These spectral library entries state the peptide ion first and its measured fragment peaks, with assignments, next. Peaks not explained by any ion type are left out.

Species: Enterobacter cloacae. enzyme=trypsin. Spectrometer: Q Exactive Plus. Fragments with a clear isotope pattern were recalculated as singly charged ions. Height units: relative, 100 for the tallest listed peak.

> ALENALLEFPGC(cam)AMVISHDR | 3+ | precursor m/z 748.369
```
157.134, 12% a(2)
175.119, 4% y(1)
185.129, 9% b(2)
199.181, 3% int. LL-CO
227.176, 3% int. LL
243.134, 7% int. LE
299.172, 3% int. NAL
356.218, 4% int. LLE
411.188, 4% b(4)-NH3
428.214, 4% b(4)
482.225, 4% b(5)-NH3
499.251, 7% b(5)
514.238, 12% y(4)
517.190, 3% int. PGC(cam)AM
616.257, 3% int. PGC(cam)AMV
627.322, 13% y(5)
726.390, 11% y(6)
857.430, 7% y(7)
928.467, 10% y(8)
1088.499, 7% y(9)
1145.517, 12% y(10)
1242.572, 100% y(11)
1389.641, 34% y(12)
1518.684, 9% y(13)
1631.766, 9% y(14)
1744.846, 3% y(15)
```
Match probability: 0.99

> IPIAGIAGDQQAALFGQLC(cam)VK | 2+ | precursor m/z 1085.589
```
183.150, 27% a(2)
211.145, 36% b(2)
242.150, 9% int. QL
282.182, 35% int. PIA
324.229, 11% b(3)
339.203, 30% int. PIAG
367.271, 7% a(4)
395.267, 17% b(4)
406.213, 24% y(3)
424.294, 20% a(5)
452.289, 51% b(5)
519.298, 17% y(4)
523.327, 25% int. PIAGIA
537.378, 31% a(6)
565.372, 22% b(6)
636.412, 12% b(7)
704.378, 56% y(6)
808.463, 12% b(9)
851.446, 55% y(7)
964.532, 32% y(8)
1035.570, 37% y(9)
1106.605, 36% y(10)
1135.618, 13% b(12)
1206.652, 27% b(13)
1234.669, 18% y(11)
1345.703, 17% y(12)-NH3
1362.723, 24% y(12)
1477.747, 16% y(13)
1534.773, 81% y(14)
1605.810, 100% y(15)
1718.892, 15% y(16)
1775.916, 45% y(17)
1846.950, 30% y(18)
1960.030, 16% y(19)
2057.091, 28% y(20)
```
Match probability: 0.99

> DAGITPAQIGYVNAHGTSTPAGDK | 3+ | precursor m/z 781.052
```
187.072, 13% b(2)
215.139, 5% int. IT
244.093, 40% b(3)
272.160, 8% int. GIT
297.156, 28% int. PAQ
319.162, 5% y(3)
329.182, 19% a(4)
357.177, 13% b(4)
398.203, 8% int. TPAQ
410.242, 7% int. PAQI
458.225, 14% b(5)
487.252, 21% y(5)
833.402, 23% y(9)
970.461, 18% y(10)
1041.504, 7% y(11)
1155.534, 20% y(12)
1254.608, 11% y(13)
1474.693, 50% y(15)
1587.776, 29% y(16)
1698.808, 15% y(17)-NH3
1715.839, 12% y(17)
1786.871, 15% y(18)
1865.918, 9% y(19)-H2O
1883.926, 100% y(19)
1966.948, 6% y(20)-H2O
1984.978, 50% y(20)
```
Match probability: 0.99